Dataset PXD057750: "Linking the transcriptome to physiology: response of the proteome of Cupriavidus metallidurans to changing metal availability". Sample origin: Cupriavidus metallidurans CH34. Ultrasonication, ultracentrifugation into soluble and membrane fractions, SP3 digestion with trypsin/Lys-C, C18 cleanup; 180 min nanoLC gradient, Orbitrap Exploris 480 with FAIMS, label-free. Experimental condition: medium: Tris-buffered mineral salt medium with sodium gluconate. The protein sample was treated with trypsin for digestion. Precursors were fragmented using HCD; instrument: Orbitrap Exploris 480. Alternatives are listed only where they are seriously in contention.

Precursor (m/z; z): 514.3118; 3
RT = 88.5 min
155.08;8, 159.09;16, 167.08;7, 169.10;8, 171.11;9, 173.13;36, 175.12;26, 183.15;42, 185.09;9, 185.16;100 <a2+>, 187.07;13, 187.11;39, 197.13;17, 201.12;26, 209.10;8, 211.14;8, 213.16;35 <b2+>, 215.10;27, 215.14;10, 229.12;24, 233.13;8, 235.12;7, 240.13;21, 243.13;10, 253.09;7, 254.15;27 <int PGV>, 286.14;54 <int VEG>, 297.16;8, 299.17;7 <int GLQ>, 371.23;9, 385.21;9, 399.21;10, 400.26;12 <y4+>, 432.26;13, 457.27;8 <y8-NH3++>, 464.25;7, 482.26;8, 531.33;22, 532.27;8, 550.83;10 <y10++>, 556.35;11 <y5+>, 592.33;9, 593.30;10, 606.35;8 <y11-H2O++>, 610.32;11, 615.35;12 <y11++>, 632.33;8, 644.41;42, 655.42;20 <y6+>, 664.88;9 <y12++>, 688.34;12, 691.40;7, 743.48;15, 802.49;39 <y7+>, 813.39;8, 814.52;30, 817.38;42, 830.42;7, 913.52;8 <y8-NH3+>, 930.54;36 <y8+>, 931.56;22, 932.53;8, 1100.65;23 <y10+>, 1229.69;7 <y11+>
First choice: VIVEGLQFVRPGVK, probability 0.99
Modifications: none | Bonds covered: 8 of 13 | Protein: Multidrug efflux system (acrA, Q1LGD5) | Position in protein: 345-358 | Neutral mass: 1539.914 Da | Order taken from the database: V1-I2, G5-L6, P11-K14